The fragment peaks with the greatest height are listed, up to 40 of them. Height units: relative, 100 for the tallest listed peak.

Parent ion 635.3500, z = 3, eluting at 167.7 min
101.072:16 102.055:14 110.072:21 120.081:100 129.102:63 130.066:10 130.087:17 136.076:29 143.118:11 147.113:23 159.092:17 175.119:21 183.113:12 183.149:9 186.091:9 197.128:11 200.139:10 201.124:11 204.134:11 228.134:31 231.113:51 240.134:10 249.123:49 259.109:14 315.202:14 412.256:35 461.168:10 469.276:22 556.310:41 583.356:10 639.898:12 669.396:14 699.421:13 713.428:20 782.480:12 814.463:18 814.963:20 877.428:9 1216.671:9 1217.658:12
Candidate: EFSDFIRVQLISGPPAK (confident, 99%)
Modified residues: none; Monoisotopic mass: 1903.0203 Da; Bonds covered: 11 of 16; Precursor neutral mass: 1903.028 Da; Order not shown by the fragments: E1-F2, S3-D4, R7-Q9, P15-A16
Annotation: imm. Q (101.072), a1 (102.055), imm. F (120.081), y1-H2O (129.102), y1-NH3 (130.087), y1 (147.113), y2-H2O (200.139), y2-NH3 (201.124), internal VQ (228.134), a2 (249.123), b2-H2O (259.109), y3 (315.202), y4 (412.256), b4-H2O (461.168), y5 (469.276), y6 (556.310), y11^2 (583.356), y12^2 (639.898), y7 (669.396), y13^2 (713.428), y8 (782.480), y15^2 (814.463), y15^2 M+1 (814.963), b7-H2O (877.428)

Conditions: Sampled organism(s): Homo sapiens. Sample conditions: material: peripheral blood mononuclear cells; treatment: inflammatory stimulation plus dexamethasone; extract: nuclear proteins; method: Q Exactive LC-MS/MS. Enzyme used for proteolysis: trypsin. Precursors were fragmented using HCD.